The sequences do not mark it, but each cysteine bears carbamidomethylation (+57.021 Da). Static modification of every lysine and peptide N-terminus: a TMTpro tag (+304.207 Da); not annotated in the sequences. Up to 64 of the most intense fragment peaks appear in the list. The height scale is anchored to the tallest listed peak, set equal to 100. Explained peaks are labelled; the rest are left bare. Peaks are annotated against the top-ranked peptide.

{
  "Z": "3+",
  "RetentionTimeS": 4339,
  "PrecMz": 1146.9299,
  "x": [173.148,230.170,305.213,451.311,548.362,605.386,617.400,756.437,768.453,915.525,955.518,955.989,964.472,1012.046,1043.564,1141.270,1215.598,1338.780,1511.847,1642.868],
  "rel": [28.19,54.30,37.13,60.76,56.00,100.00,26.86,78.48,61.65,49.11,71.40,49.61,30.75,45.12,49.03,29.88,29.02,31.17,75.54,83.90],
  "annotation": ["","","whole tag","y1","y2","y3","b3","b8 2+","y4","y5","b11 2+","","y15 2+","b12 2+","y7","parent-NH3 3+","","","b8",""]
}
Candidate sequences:
  QALKEFGEPWDLNSGDGAFYGPK (0.90)
Elemental formula: C140[13C]21H239N31[15N]6O45
Mass error: -11.6 ppm
Bonds covered: 10 of 22
Protein: Threonine--tRNA ligase, mitochondrial (TARS2, Q9BW92)
Position in protein: 517-539
Taxon: Homo sapiens
Order taken from the database: Q1-L3, K4-E8, P9-D11, N13-D16, G17-A18

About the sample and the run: Species in the dataset: Homo sapiens and Bos taurus. Sample conditions: strain: Expi293; material: cell line tryptic peptides; treatment: Tris quench. Enzymatic digestion was performed using trypsin. Recorded with HCD fragmentation (instrument: Orbitrap Ascend).